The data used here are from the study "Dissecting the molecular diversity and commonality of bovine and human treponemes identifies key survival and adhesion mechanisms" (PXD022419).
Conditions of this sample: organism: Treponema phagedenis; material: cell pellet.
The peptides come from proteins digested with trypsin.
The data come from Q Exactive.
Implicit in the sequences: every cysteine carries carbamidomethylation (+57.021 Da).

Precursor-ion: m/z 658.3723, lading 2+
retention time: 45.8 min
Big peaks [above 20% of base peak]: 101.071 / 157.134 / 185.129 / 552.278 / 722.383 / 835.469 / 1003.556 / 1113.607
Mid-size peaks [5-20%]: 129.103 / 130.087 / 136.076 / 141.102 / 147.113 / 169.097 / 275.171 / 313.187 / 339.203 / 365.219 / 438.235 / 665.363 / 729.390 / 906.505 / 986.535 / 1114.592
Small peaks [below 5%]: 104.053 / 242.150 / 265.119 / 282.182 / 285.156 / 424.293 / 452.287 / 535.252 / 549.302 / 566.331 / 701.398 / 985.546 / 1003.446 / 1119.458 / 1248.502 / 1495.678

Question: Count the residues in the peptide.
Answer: The peptide is 13 residues long.

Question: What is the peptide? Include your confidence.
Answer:
* ALQPAIGINYGAK 0.99

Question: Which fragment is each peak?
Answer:
  101.071 immonium Q
  129.103 y1-H2O
  130.087 y1-NH3
  136.076 immonium Y
  141.102 int. PA-CO
  147.113 y1
  157.134 a2
  169.097 int. PA
  185.129 b2
  242.150 int. LQ
  275.171 y3
  282.182 int. PAI
  285.156 int. GIN
  313.187 b3
  339.203 int. LQP
  438.235 y4
  452.287 int. PAIGI
  535.252 y5-NH3
  552.278 y5
  566.331 int. PAIGIN
  665.363 y6
  722.383 y7
  835.469 y8
  906.505 y9
  986.535 y10-NH3
  1003.556 y10
  1114.592 y11-NH3

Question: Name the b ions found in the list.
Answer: b2 and b3.

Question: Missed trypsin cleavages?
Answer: No, none.

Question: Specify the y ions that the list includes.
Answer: y1, y3, y4, y5, y6, y7, y8, y9 and y10.

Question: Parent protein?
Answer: Multidrug export protein MepA (FUT82_00360, A0A0B7GY27, Treponema phagedenis), residues 301 to 313.